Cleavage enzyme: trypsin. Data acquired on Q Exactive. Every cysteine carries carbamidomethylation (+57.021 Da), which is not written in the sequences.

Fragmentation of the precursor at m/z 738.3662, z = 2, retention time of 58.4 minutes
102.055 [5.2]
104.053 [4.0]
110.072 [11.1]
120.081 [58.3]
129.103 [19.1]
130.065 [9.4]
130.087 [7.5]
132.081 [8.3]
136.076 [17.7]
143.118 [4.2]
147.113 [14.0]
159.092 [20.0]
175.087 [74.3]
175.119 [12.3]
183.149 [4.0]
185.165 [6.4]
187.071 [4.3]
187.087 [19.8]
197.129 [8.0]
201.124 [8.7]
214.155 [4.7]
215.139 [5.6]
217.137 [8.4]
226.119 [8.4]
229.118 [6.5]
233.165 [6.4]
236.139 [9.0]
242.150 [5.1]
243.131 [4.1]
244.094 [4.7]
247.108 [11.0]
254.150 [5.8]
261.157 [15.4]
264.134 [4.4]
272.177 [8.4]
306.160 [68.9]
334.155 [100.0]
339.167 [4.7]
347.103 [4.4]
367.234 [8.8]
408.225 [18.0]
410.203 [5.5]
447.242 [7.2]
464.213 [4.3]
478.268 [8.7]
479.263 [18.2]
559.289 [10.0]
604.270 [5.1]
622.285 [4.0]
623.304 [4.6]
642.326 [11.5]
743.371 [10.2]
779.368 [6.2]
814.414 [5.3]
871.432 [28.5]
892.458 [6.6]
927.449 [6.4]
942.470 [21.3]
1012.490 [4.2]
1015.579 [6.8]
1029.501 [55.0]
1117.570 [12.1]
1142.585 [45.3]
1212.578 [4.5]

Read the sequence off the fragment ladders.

The precursor at m/z 738.3662, charge 2+, has a neutral mass of 1474.718 Da.

For the y series, read from the C-terminus and start from water plus a proton (19.018):
y1 147.113: +128.095 = K
y2 261.157: +114.044 = N
y3 408.225: +147.068 = F
y4 479.263: +71.038 = A
y5 642.326: +163.063 = Y
y6 743.371: +101.045 = T
y7 814.414: +71.043 = A
y8 871.432: +57.018 = G
y9 942.470: +71.038 = A
y10 1029.501: +87.031 = S
y11 1142.585: +113.084 = L/I
From: last y ion; to: whole peptide (MH+); difference: 333.14 = a mass that would fit F + W

b ions, from the N-terminus, starting at a proton (1.007):
b2 334.155: +333.148 = a mass that would fit F + W
b3 447.242: +113.087 = L/I

Result: [333.148]LSAGATYAFNK, incomplete where a mass is shown. L = Leu or Ile.

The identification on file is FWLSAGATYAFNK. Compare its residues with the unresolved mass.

The gap of 333.148 is FW, calculated 333.148.
Its calculated mass is 1474.725 Da, and the precursor gives 1474.718.

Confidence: very likely
Matched peaks: 120.081 = immonium F, 129.103 = y1-H2O, 130.087 = y1-NH3, 136.076 = immonium Y, 147.113 = y1, 159.092 = immonium W, 201.124 = internal-LS, 261.157 = y2, 306.160 = a2, 334.155 = b2, 408.225 = y3, 447.242 = b3, 479.263 = y4, 642.326 = y5, 743.371 = y6, 814.414 = y7, 871.432 = y8, 942.470 = y9, 1029.501 = y10, 1142.585 = y11